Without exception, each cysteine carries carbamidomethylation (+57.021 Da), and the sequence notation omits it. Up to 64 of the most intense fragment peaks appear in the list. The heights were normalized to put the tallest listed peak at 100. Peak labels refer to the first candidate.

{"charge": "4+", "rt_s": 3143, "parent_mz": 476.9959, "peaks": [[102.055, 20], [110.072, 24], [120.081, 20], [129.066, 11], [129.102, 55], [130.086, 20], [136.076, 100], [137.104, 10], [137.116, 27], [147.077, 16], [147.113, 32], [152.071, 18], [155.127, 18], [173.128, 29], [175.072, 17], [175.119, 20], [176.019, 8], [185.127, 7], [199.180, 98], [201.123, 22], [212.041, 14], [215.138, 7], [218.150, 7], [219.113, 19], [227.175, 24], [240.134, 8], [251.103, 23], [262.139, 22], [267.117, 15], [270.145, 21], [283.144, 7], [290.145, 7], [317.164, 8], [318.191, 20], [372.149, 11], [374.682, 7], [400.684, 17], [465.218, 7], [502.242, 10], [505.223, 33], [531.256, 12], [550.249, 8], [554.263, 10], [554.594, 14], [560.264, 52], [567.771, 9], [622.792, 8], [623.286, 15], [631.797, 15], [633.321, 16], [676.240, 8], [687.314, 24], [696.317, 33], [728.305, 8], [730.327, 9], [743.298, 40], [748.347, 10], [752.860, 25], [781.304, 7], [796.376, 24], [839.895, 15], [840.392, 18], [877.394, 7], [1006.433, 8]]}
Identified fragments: y_1 +K (147.113); y_2 +D (262.139); y_5 +GGE (505.223); y_6 +K (633.321); y_6^2 (317.164); y_7 +N[+0.9840] (748.347); y_7^2 (374.682); y_8 +E (877.394); y_9 +E (1006.433); y_10^2 +K (567.771); y_11^2 +Q (631.797); y_12^2 +E (696.317); y_13^2 +I (752.860); y_13^3 (502.242); y_14^2 +S (796.376); y_14^3 (531.256); y_15^2 +S (839.895); y_15^3 (560.264); b_2 +II (227.175); y_1-18 (129.102); y_1-17 (130.086); y_11-18^2 (622.792); y_11-17^2 (623.286); y_12-18^2 (687.314); a_2 (199.180); internal-SS-28 (147.077); internal-IS-28 (173.128); internal-SS (175.072); internal-IS (201.123); Imm-E (102.055); y_15^2 isotope (840.392)
Candidate: IISSIEQKEEN[+0.9840]KGGEDK
Probability correct: 99%
Lower-ranked matches: none close
Elemental formula: C79H133N21O33
Matched intensity: 56%
Source protein: 14-3-3 protein epsilon (YWHAE, P62258)
Species: Homo sapiens

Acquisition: The sample is from Homo sapiens. Sample details: material: prostate tissue (FFPE radical prostatectomy); extract: whole cell protein extract, SAX fractionated; method: Super-SILAC spike-in reference, Q Exactive. Cleaved with trypsin. The fragmentation method was HCD.